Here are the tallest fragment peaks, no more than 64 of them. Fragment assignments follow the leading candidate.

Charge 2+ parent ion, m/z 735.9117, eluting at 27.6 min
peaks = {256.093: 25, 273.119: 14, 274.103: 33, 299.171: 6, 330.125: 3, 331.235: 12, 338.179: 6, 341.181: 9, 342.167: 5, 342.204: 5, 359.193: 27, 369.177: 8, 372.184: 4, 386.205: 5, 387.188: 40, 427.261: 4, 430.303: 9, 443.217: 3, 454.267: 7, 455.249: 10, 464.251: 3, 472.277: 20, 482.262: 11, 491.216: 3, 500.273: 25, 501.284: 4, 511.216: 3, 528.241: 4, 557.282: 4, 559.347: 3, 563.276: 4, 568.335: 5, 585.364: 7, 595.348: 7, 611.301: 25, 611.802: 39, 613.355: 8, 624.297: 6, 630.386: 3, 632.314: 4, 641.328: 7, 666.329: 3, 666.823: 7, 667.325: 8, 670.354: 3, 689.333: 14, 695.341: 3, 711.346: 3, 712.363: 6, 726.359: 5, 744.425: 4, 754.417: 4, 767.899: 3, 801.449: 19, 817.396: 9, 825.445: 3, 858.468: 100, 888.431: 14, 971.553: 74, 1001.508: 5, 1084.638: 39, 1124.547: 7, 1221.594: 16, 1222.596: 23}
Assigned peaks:
331.235	y3 +LAK
430.303	y4 +V
559.347	y5 +E
630.386	y6 +A
744.425	y7 +N
801.449	y8 +G
858.468	y9 +G
971.553	y10 +L
1084.638	y11 +L
274.103	b3 +GTD
387.188	b4 +I
500.273	b5 +L
613.355	b6 +L
256.093	b3-H2O
369.177	b4-H2O
482.262	b5-H2O
595.348	b6-H2O
359.193	a4
472.277	a5
585.364	a6
342.204	internal-DIL
Possible sequences:
1. GTDILLGGNAEVLAK | 99%
PTMs: none | Elemental formula: C64H111N17O22 | Theoretical neutral mass: 1469.8090 Da | Error: -0.1 ppm | Matched intensity: 60% | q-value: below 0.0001 | From protein: Protein translocase subunit SecA (secA, Q1D1H8) | Protein positions: 492-506 | Precursor neutral mass: 1469.809 Da
Probable co-eluting peptide: LNAEELIAQPPTEAMKEYR/3 at m/z 735.04, with b3 299.171, y5 726.359, y9 1124.547, y10 1221.594

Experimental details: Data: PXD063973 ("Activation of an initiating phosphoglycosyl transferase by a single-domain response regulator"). Organism of origin: Myxococcus xanthus DK 1622. The protease used was trypsin. Setup: Orbitrap Exploris 480, HCD.